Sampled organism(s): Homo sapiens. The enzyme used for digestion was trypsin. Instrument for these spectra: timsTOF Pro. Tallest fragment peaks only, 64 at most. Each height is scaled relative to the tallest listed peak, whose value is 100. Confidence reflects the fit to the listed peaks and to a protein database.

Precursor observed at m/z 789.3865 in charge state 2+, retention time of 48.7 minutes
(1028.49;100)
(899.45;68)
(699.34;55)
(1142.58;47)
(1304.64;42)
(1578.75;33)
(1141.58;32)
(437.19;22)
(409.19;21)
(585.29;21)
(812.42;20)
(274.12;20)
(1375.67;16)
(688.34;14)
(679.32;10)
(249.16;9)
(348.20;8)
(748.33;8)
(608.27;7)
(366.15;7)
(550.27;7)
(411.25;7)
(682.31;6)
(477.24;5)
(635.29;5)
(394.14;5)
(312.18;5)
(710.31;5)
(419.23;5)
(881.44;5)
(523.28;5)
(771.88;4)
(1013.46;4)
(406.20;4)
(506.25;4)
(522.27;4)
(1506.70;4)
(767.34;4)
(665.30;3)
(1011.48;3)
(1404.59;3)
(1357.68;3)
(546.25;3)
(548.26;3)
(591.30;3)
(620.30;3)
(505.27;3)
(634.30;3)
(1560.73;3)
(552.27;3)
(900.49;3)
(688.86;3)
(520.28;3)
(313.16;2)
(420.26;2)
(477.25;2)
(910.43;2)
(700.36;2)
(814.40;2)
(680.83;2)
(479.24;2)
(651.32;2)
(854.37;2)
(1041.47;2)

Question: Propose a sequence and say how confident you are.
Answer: AMAYLESINC[Propionamide]VHR - 0.99

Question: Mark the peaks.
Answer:
274.12 → b3
312.18 → y2
366.15 → internal-MAY
406.20 → internal-YLE
409.19 → a4
411.25 → y3
437.19 → b4
477.24 → internal-AYLE
522.27 → a5
550.27 → b5
585.29 → y4
682.31 → y5-NH3
688.34 → y11 2+
699.34 → y5
748.33 → b7-H2O
812.42 → y6
881.44 → y7-H2O
899.45 → y7
1028.49 → y8
1141.58 → y9
1304.64 → y10
1357.68 → y11-H2O
1375.67 → y11

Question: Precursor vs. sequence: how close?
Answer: The calculated value is m/z 789.3818, and the resulting error is +6.0 ppm.

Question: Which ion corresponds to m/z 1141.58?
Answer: m/z 1141.58 corresponds to y9, i.e. the last 9 residues (LESINCVHR), charge 1+.

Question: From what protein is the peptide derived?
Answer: Protein-tyrosine kinase 2-beta (PTK2B, Q14289), residues 536 to 548.

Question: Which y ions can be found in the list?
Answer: y2, y3, y4, y5, y6, y7, y8, y9, y10 and y11.